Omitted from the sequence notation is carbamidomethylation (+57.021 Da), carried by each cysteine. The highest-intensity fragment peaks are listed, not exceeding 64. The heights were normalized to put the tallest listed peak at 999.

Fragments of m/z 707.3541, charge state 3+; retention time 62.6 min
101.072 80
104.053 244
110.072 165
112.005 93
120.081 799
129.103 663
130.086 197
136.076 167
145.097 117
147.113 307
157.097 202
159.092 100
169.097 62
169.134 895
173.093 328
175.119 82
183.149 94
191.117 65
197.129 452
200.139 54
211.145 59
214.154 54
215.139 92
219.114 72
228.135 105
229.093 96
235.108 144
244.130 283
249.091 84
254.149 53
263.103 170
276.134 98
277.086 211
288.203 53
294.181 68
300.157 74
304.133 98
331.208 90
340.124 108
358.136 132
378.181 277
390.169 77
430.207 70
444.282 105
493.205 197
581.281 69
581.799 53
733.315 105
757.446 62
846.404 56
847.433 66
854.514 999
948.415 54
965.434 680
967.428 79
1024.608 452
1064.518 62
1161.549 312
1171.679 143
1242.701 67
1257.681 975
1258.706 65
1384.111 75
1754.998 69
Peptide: ENNLDFILPVGGGSTIDCAK
Confidence: fairly confident
Mods: only the fixed ones
Theoretical neutral mass: 2119.0256 Da
Error: +7.0 ppm
Intensity explained: 33%
Backbone bonds with an ion: 8 of 19
Protein: Iron-containing alcohol dehydrogenase (TPE_1963, S5ZP92)
Location: 90-109
Precursor neutral mass: 2119.040 Da
Annotation: imm. F = 120.081, y(10) = 965.434, y(1)-H2O = 129.103, y(12) = 1161.549, y(1) = 147.113, y(3) = 378.181, y(4) = 493.205, y(1)-NH3 = 130.086, b(3) = 358.136, b(3)-H2O = 340.124, b(6) = 733.315, y(12)++ = 581.281, b(7) = 846.404, y(10)-NH3 = 948.415, y(2)-H2O = 200.139, int PVG = 254.149
Apparently also in the isolation window: TAAFGLPLVQELR [z=2] - b(2) = 173.093, y(1) = 175.119, b(3) = 244.130, y(2) = 288.203, y(7) = 854.514, y(9) = 1024.608, y(10) = 1171.679

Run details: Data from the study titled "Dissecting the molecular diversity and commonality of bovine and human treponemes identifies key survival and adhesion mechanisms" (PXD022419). Conditions of this sample: organism: Treponema pedis; material: cell pellet. Cleaved with trypsin. For these measurements the instrument was Q Exactive.